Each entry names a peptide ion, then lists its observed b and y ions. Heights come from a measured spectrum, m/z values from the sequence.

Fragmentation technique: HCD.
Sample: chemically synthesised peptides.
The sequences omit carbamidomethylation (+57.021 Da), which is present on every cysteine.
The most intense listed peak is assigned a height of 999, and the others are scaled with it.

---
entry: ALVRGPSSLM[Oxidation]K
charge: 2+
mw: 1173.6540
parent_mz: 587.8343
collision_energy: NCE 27
peak_mz: [1028.5558, 990.5401, 891.4717, 881.5203, 768.4363, 735.3705, 681.4042, 678.3491, 552.3157, 514.7815, 497.3195, 495.7737, 494.2643, 446.2395, 441.2638, 440.2980, 407.2323, 294.1482, 185.1284]
h: [505, 58, 47, 999, 276, 152, 116, 66, 53, 238, 42, 143, 90, 44, 124, 195, 90, 566, 129]
ann: ["b10", "y9", "y8", "b9", "b8", "y7", "b7", "y6", "y10²⁺", "b10²⁺", "b5", "y9²⁺", "y4", "y8²⁺", "b9²⁺", "b4", "y3", "y2", "b2"]

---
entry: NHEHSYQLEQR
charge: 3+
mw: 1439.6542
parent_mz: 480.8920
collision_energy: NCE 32
peak_mz: [1060.5171, 923.4581, 896.3646, 836.4261, 768.3060, 673.3628, 663.8129, 605.2427, 595.2834, 569.7493, 545.3042, 530.7621, 518.2106, 505.2279, 448.6859, 432.2201, 418.7167, 384.6566, 381.1517, 337.1850, 303.1775, 303.1250, 273.1557, 259.6089, 252.1091, 175.1190]
h: [20, 149, 57, 188, 88, 692, 30, 185, 29, 13, 999, 46, 188, 22, 221, 493, 13, 114, 174, 13, 518, 231, 32, 194, 244, 158]
ann: ["y8", "y7", "b7", "y6", "b6", "y5", "y10²⁺", "b5", "y9²⁺", "b9²⁺", "y4", "y8²⁺", "b4", "b8²⁺", "b7²⁺", "y3", "y6²⁺", "b6²⁺", "b3", "y5²⁺", "y2", "b5²⁺", "y4²⁺", "b4²⁺", "b2", "y1"]

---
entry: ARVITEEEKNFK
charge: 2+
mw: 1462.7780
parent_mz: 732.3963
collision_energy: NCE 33
peak_mz: [1170.6113, 1056.5684, 1024.4945, 928.4734, 799.4308, 670.3882, 659.3435, 585.8093, 440.2980, 408.2242, 294.1812, 228.1455, 147.1128]
h: [348, 999, 200, 804, 557, 320, 443, 932, 298, 548, 599, 179, 546]
ann: ["b10", "b9", "y8", "b8", "b7", "b6", "b11²⁺", "b10²⁺", "b4", "y3", "y2", "b2", "y1"]

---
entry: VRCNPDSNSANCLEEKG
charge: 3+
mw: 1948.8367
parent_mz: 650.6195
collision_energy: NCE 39
peak_mz: [1007.4462, 943.4050, 849.3771, 829.3621, 742.3301, 735.3342, 575.3035, 530.2504, 462.2195, 416.2075, 371.6687, 333.1768, 265.6288, 256.1768, 204.1343]
h: [45, 115, 96, 139, 413, 75, 82, 999, 101, 98, 82, 131, 62, 126, 291]
ann: ["y9", "b8", "y7", "b7", "b6", "y6", "y5", "b4", "y4", "b3", "b6²⁺", "y3", "b4²⁺", "b2", "y2"]

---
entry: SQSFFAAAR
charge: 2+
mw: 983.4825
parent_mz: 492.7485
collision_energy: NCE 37
peak_mz: [769.3992, 682.3671, 535.2987, 388.2303, 317.1932, 303.1299, 268.1530, 246.1561, 216.0979, 175.1190]
h: [999, 341, 488, 311, 125, 87, 6, 53, 451, 251]
ann: ["y7", "y6", "y5", "y4", "y3", "b3", "y5²⁺", "y2", "b2", "y1"]

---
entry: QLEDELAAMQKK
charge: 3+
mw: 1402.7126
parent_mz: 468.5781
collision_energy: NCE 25
peak_mz: [918.5077, 789.4651, 728.3461, 676.3810, 638.3343, 629.3108, 615.2620, 605.3439, 581.7922, 534.3068, 517.2710, 459.7575, 403.2664, 395.2362, 338.6942, 303.1756, 275.2078, 267.6570, 242.1499, 147.1128]
h: [17, 110, 54, 542, 135, 27, 118, 484, 999, 187, 597, 228, 59, 212, 215, 174, 61, 31, 31, 97]
ann: ["y8", "y7", "b6", "y6", "y11²⁺", "b11²⁺", "b5", "y5", "y10²⁺", "y4", "y9²⁺", "y8²⁺", "y3", "y7²⁺", "y6²⁺", "y5²⁺", "y2", "y4²⁺", "b2", "y1"]

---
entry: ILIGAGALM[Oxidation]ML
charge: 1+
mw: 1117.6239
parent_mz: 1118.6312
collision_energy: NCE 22
peak_mz: [987.5366, 892.4631, 856.4961, 779.3790, 722.3575, 709.4607, 651.3204, 596.3766, 594.2990, 523.2618, 410.1778]
h: [999, 585, 377, 922, 179, 999, 299, 688, 176, 170, 150]
ann: ["b10", "y9", "b9", "y8", "y7", "b8", "y6", "b7", "y5", "y4", "y3"]

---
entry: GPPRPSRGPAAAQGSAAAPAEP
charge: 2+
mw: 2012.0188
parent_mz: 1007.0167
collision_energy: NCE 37
peak_mz: [1605.7980, 949.4850, 929.9796, 884.9637, 849.4451, 805.4427, 800.9188, 765.4002, 748.4213, 729.8817, 694.3631, 650.8471, 622.3364, 558.3071, 413.2031, 408.2354, 316.1503, 252.1343, 245.1132, 155.0815, 116.0706]
h: [96, 999, 81, 240, 118, 46, 508, 512, 83, 161, 85, 84, 66, 70, 289, 251, 85, 41, 78, 192, 119]
ann: ["y18", "b21²⁺", "y20²⁺", "b20²⁺", "b19²⁺", "b8", "b18²⁺", "b17²⁺", "b7", "b16²⁺", "b15²⁺", "b14²⁺", "b13²⁺", "b12²⁺", "y4", "b4", "y3", "b3", "y2", "b2", "y1"]